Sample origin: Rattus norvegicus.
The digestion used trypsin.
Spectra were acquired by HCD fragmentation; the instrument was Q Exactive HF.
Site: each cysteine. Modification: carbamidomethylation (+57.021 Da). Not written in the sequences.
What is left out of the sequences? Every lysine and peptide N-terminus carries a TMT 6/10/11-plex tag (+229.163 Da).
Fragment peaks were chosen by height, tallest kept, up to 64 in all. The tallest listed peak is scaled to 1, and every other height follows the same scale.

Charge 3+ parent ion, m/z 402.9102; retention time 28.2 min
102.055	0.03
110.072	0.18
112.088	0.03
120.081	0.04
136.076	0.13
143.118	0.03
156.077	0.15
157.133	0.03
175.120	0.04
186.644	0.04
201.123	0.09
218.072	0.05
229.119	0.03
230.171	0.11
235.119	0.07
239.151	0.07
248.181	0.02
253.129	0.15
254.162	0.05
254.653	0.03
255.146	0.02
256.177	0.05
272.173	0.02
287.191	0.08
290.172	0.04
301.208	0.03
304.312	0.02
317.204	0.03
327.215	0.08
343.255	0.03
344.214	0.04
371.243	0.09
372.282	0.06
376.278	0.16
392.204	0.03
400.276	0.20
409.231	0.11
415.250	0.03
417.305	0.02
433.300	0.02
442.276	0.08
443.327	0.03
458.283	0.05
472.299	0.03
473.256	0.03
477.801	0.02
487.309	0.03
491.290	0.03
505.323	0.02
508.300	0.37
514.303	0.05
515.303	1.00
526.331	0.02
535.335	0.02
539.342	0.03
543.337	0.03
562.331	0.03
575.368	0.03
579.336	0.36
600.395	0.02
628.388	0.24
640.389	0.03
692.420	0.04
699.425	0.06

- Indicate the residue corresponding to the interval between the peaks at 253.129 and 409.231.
  The peaks are 156.102 apart, matching arginine (R) with residue mass 156.101.

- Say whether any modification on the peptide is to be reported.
  No modification to report.

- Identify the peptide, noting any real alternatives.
  GIDLAVRPH [near certain]

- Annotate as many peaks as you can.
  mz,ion
515.30,b3
508.30,y4
579.34,y5
628.39,b4
400.28,b2
110.07,immonium H
253.13,y2
156.08,y1
230.17,whole tag
409.23,y3
201.12,internal-ID-28
327.22,internal-AVR
287.19,b1
235.12,y2-18
372.28,a2
699.43,b5
254.16,internal-RP
256.18,internal-VR
692.42,y6
290.17,y5^2
112.09,immonium R-17
392.20,y3-17
254.65,y4^2
487.31,a3
229.12,internal-ID
477.80,b7^2
526.33,b8^2
600.40,a4

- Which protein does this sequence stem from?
  Zinc phosphodiesterase ELAC protein 2 (Elac2, Q8CGS5), residues 154 to 162.

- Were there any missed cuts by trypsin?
  None present.

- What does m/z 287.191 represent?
  The signal at m/z 287.191 corresponds to b1, namely the first residue (G), charge 1+.